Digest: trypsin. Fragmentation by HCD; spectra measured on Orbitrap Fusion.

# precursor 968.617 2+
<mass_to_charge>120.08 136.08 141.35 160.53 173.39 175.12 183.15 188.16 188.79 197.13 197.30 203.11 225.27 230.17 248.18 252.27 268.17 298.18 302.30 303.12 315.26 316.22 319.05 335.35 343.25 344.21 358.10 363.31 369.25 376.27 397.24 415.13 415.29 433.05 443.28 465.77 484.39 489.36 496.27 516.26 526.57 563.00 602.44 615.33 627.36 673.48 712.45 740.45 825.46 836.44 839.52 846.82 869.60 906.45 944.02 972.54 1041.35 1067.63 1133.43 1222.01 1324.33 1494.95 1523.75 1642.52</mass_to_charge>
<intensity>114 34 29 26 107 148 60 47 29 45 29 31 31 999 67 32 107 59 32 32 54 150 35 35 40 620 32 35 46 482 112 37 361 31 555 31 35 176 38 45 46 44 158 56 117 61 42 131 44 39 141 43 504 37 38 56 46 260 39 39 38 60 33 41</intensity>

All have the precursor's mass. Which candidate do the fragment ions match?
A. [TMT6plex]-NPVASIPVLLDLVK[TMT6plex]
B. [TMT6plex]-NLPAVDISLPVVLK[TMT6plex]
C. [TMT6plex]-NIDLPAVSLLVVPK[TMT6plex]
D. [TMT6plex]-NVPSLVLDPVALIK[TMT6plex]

Answer: D
Compare the matched b and y ions: 2 for A, 3 for B, 2 for C and 11 for D.

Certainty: high
Identified fragments: y1 at 376.27, y2 at 489.36, y3 at 602.44, y4 at 673.48, y6 at 869.60, b1 at 344.21, b2 at 443.28, b4 at 627.36, b5 at 740.45, b6 at 839.52, b8 at 1067.63, a1 at 316.22, a2 at 415.29, a5 at 712.45, int. VP at 197.13, int. PVA at 268.17, int. PSL at 298.18, int. VPSL at 397.24, tag ion at 230.17